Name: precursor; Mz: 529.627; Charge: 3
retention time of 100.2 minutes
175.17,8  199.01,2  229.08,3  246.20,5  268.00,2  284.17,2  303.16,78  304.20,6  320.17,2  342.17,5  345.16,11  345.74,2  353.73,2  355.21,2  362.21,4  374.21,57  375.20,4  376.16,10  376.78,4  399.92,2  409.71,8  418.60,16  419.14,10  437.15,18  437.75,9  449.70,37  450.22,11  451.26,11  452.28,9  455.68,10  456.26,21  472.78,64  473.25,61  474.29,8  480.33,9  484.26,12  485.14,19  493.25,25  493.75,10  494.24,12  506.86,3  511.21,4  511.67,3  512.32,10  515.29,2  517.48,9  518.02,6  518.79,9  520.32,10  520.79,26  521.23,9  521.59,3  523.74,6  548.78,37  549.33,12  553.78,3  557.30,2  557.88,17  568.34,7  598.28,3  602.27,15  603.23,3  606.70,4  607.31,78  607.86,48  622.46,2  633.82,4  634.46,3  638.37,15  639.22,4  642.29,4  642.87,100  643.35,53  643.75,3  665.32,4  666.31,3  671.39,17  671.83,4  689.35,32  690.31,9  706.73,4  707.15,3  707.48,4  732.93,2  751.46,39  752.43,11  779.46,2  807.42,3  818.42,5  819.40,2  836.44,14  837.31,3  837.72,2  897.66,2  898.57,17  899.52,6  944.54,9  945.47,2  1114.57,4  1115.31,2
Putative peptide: (tmtpro)-FWLFSEVAGAR (firm)
PTMs: a TMTpro tag on the N-terminus | Precursor neutral mass: 1585.859 Da
What each peak is:
- 175.17: y1
- 246.20: y2
- 303.16: y3
- 345.16: y7^2
- 374.21: y4
- 375.20: y4 isotope
- 418.60: y8^2
- 449.70: b4^2
- 456.26: y5-17
- 473.25: y5
- 474.29: y5 isotope
- 484.26: b5-18^2
- 493.25: b5^2
- 548.78: b6-18^2
- 557.88: b6^2
- 568.34: y10^2
- 602.27: y6
- 603.23: y6 isotope
- 607.31: b7^2
- 638.37: b2
- 639.22: b2 isotope
- 642.87: b8^2
- 671.39: b9^2
- 689.35: y7
- 690.31: y7 isotope
- 751.46: b3
- 752.43: b3 isotope
- 818.42: y8-18
- 836.44: y8
- 837.31: y8 isotope
- 898.57: b4
- 899.52: b4 isotope
- 1114.57: b6

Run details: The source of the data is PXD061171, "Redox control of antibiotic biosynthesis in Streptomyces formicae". Species of origin: Streptomyces formicae. Sample conditions: material: whole-cell biomass; medium: SFM agar; time: 5 days growth. Proteolytic enzyme: trypsin. These are CID spectra acquired on Orbitrap Eclipse. Fragment masses are of low resolution, good to about 0.5 m/z.